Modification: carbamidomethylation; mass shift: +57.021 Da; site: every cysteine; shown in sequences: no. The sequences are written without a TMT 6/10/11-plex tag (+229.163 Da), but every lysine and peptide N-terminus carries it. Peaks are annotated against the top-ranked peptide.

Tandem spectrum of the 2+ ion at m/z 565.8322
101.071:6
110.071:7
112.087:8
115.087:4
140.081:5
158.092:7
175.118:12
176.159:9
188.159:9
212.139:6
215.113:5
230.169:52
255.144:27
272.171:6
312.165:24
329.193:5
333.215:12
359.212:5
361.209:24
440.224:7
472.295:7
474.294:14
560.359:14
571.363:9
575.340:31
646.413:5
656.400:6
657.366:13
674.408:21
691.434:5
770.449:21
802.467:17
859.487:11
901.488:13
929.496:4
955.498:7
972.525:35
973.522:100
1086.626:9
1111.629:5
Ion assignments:
| m/z | ion |
|---|---|
| 175.118 | y1 |
| 272.171 | y2 |
| 329.193 | y3 |
| 657.366 | y6 |
| 770.449 | y7 |
| 361.209 | b1 |
| 474.294 | b2 |
| 575.340 | b3 |
| 674.408 | b4 |
| 802.467 | b5 |
| 859.487 | b6 |
| 158.092 | y1-NH3 |
| 255.144 | y2-NH3 |
| 312.165 | y3-NH3 |
| 440.224 | y4-NH3 |
| 656.400 | b4-H2O |
| 333.215 | a1 |
| 646.413 | a4 |
| 101.071 | imm(Q) |
| 112.087 | imm(R-NH3) |
| 230.169 | whole tag |
Possible sequences:
1. MITVQGPR 99%
Theoretical neutral mass: 1129.6481 Da | Explained intensity: 56% | Protein match: Ig-like domain-containing protein (NEMVEDRAFT_v1g384, A7SVH4) | Taxon: Nematostella vectensis | Residues the ladder does not order: none

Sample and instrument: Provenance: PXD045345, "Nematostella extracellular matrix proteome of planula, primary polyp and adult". Sample species: Nematostella vectensis. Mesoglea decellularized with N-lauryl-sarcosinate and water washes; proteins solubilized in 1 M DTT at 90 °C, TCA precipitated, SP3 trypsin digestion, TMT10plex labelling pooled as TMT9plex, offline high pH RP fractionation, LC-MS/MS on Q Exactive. Sample details: material: decellularized mesoglea (extracellular matrix). Proteolysis: trypsin. The instrument in this experiment was Q Exactive.